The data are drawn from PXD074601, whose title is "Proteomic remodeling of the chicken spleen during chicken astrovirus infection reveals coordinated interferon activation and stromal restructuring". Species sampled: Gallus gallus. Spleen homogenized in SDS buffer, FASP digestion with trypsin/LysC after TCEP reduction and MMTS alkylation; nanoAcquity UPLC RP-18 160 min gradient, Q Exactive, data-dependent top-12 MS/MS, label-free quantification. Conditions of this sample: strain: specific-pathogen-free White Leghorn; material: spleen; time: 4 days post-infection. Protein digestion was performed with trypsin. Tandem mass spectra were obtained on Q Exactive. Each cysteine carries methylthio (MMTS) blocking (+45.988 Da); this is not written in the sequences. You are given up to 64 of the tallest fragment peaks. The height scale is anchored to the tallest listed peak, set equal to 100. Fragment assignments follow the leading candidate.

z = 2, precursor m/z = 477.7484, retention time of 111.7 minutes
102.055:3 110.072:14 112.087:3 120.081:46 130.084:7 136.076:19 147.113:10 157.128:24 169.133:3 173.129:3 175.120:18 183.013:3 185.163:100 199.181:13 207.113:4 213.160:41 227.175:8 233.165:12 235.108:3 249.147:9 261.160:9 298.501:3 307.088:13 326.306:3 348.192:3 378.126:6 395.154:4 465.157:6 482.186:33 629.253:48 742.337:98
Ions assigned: y1 +R = 175.120 | y3 +AC = 395.154 | y4 +S = 482.186 | y5 +F = 629.253 | y6 +L = 742.337 | b2 +VI = 213.160 | y2-NH3 = 307.088 | y3-NH3 = 378.126 | y4-NH3 = 465.157 | a2 = 185.163 | internal IL-CO = 199.181 | internal FS-CO = 207.113 | internal IL = 227.175 | internal LF-CO = 233.165 | internal FS = 235.108 | internal LF = 261.160 | internal LFS = 348.192 | imm R-NH3 = 112.087 | imm F = 120.081
Sequence: VILFSACR
ID confidence: 99%
Lower-ranked matches: none
Elemental formula: C42H71N11O10S2; Explained intensity: 82%; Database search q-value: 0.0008; Organism: Gallus gallus; Stretches of unproven order: V1-I2, A6-C7